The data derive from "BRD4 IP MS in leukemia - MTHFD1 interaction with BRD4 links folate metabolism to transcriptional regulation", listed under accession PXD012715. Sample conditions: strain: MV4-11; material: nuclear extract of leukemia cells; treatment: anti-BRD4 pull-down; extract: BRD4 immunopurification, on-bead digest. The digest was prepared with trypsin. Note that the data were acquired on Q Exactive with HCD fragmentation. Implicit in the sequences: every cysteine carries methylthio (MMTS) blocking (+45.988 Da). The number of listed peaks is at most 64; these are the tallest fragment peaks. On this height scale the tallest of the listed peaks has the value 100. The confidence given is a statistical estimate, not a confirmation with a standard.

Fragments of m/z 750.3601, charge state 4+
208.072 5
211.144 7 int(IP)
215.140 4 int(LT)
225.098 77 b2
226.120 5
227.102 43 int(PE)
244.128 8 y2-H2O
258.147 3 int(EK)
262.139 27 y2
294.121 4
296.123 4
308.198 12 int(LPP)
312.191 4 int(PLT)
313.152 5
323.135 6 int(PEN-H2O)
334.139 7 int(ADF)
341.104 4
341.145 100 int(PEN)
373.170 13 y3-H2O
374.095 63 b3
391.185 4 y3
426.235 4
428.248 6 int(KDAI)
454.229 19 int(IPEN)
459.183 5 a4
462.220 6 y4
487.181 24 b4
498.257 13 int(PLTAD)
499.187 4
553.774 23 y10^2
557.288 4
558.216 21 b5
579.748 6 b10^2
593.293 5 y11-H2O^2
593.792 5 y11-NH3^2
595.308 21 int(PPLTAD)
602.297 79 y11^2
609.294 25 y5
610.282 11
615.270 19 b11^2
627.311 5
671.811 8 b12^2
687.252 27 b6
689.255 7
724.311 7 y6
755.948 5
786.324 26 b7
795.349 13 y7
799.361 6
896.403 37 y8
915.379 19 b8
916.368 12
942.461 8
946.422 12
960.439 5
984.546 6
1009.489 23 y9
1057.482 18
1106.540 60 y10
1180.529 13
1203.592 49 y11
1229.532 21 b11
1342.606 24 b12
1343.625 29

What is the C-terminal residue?
K (lysine).

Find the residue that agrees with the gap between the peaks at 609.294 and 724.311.
The spacing of 115.017 matches aspartate (D), whose residue mass is 115.027.

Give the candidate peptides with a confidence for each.
SHCIAEVEKDAIPENLPPLTADFAEDK
Conf.: very strong

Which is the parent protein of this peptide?
Albumin (ALB, P02769, Bos taurus), residues 310 to 336.

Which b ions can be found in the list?
b2, b3, b4, b5, b6, b7, b8, b10, b11 and b12.

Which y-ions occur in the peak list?
y2, y3, y4, y5, y6, y7, y8, y9, y10 and y11.

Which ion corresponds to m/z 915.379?
m/z 915.379 is b8: the first 8 residues (SHCIAEVE), charge 1+.